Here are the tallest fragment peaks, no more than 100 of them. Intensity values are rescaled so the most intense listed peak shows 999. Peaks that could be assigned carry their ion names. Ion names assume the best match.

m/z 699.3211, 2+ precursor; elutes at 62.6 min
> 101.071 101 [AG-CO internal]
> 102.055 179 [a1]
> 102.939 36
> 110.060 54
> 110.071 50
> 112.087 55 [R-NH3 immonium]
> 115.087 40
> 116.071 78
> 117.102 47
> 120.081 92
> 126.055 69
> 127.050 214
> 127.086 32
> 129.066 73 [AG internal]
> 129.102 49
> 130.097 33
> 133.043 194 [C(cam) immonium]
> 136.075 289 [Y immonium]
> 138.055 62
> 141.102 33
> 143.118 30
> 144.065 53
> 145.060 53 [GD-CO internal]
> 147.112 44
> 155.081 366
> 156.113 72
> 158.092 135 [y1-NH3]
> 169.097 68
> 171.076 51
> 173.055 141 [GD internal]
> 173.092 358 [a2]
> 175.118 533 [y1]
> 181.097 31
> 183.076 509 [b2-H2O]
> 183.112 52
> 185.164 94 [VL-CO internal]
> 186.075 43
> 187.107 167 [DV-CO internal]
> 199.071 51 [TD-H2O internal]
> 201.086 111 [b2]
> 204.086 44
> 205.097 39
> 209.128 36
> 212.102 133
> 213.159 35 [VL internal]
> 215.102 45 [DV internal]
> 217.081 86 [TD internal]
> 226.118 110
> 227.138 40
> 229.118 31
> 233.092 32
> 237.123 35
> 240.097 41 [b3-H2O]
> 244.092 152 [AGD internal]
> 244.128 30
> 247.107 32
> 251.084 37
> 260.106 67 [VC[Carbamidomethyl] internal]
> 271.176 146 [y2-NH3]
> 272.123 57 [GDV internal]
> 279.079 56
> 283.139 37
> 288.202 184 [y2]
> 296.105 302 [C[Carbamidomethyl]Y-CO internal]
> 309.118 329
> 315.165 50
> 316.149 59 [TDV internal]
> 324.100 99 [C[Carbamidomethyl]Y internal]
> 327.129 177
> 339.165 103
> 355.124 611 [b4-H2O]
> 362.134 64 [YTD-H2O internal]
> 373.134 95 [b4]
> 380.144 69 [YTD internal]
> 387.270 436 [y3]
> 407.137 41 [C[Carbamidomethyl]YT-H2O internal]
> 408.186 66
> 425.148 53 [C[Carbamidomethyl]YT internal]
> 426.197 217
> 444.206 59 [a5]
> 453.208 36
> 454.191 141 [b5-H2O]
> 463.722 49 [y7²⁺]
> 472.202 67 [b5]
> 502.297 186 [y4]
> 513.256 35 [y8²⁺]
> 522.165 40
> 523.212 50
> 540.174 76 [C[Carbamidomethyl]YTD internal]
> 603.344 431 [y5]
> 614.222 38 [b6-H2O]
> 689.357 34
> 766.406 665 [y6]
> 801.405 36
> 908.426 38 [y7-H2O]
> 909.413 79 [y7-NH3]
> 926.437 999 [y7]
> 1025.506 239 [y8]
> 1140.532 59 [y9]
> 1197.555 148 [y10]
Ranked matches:
#1 EAGDVC[Carbamidomethyl]YTDVLR: 99%
Modifications: carbamidomethylation on C6
Chemical formula: C58H92N16O22S
Monoisotopic mass: 1396.6293 Da
Mass error: -1.2 ppm
Share of listed intensity explained: 72%
Cleavages seen: 10 of 11
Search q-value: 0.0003
Protein match: Bm9635, isoform a (Bma-rsp-3.1, A0A0K0JZZ0)
Protein positions: 138-149
Neutral mass: 1396.628 Da

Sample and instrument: Source organism: Brugia malayi. Sample details: material: microfilariae; time: microfilariae; treatment: PNGase F deglycosylation in 18O water; extract: total tryptic peptides (no enrichment). Digestion was done with trypsin. The spectra come from Q Exactive, and fragmentation was by HCD.